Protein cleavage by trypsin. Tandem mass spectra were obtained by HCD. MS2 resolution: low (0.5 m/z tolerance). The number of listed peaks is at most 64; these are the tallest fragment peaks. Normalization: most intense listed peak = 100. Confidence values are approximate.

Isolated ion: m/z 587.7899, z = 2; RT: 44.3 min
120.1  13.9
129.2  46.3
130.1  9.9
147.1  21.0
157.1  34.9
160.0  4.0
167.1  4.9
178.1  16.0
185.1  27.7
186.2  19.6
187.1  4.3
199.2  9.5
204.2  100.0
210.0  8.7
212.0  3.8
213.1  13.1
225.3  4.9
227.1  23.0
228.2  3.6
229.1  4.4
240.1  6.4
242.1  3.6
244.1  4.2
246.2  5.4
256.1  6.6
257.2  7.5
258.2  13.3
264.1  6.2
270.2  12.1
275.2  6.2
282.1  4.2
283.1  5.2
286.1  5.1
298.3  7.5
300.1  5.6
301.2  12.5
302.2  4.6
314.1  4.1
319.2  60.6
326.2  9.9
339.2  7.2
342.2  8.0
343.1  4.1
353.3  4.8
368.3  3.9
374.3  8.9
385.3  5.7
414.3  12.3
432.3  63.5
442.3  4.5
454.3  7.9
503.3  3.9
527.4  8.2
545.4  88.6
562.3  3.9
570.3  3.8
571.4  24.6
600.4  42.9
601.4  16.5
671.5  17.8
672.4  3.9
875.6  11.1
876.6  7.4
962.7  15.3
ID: DPSGFAPEVQK
Conf.: 99%
Mods: none | Error: -1.2 ppm | Intensity explained: 32% | Backbone bonds with an ion: 8 of 10 | Neutral mass: 1173.565 Da | Order not fixed by the main ion series: D1-P2, G4-F5
Annotation: 120.1 [imm. F]; 129.2 [y1-H2O]; 147.1 [y1]; 185.1 [a2]; 213.1 [b2]; 257.2 [y2-H2O]; 258.2 [y2-NH3]; 275.2 [y2]; 282.1 [b3-H2O]; 300.1 [b3]; 301.2 [y5++]; 339.2 [b4-H2O]; 374.3 [y3]; 503.3 [y4]; 600.4 [y5]; 601.4 [y5 isotope]; 671.5 [y6]; 875.6 [y8]; 876.6 [y8 isotope]; 962.7 [y9]